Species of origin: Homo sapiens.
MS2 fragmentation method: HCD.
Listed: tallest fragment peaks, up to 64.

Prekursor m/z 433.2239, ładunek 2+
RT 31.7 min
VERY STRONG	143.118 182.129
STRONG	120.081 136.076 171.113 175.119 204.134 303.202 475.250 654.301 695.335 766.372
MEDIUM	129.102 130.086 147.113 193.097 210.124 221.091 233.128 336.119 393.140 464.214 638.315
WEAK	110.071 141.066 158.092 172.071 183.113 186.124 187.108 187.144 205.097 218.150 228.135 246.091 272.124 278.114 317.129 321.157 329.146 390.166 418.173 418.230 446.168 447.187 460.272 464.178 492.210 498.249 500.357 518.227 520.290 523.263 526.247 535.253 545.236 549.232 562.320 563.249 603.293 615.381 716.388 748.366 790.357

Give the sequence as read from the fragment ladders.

The precursor is at m/z 433.2239, its charge is 2+, and its neutral mass is 864.433 Da.

y ladder as read from the C-terminus, with water plus a proton (19.018) as the base:
y1 147.113: +128.095 = K
y2 204.134: +57.021 = G
y3 303.202: +99.068 = V
y4 418.230: +115.028 = D
y5 475.250: +57.020 = G
y6 638.315: +163.065 = Y
y7 695.335: +57.020 = G
y8 766.372: +71.037 = A
Last y ion to whole peptide (MH+): 99.07 = V

b series, read from the N-terminus, beginning at a proton (1.007):
b2 171.113: +170.106 = a gap (could be A + V, or G + L/I, in either order)
b3 228.135: +57.022 = G
b? 563.249: +335.114 = a gap of unknown composition
Between the last b ion and the whole peptide (MH+ - H2O): 284.18 = a gap (could be K + R, in either order)

The match is the peptide VAGYGDVGK. Its calculated mass is 864.434 Da.

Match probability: 99%
Annotation: 129.10 -> y1-H2O | 130.09 -> y1-NH3 | 136.08 -> Imm-Y | 143.12 -> a2 | 147.11 -> y1 | 171.11 -> b2 | 186.12 -> y2-H2O | 187.11 -> y2-NH3 | 193.10 -> internal GY-CO | 204.13 -> y2 | 210.12 -> b3-H2O | 221.09 -> internal GY | 228.14 -> b3 | 272.12 -> internal GDV | 278.11 -> internal GYG | 303.20 -> y3 | 329.15 -> internal GDVG | 336.12 -> internal YGD | 393.14 -> internal GYGD | 418.23 -> y4 | 475.25 -> y5 | 535.25 -> a6 | 545.24 -> b6-H2O | 563.25 -> b6 | 638.32 -> y6 | 695.34 -> y7 | 748.37 -> y8-H2O | 766.37 -> y8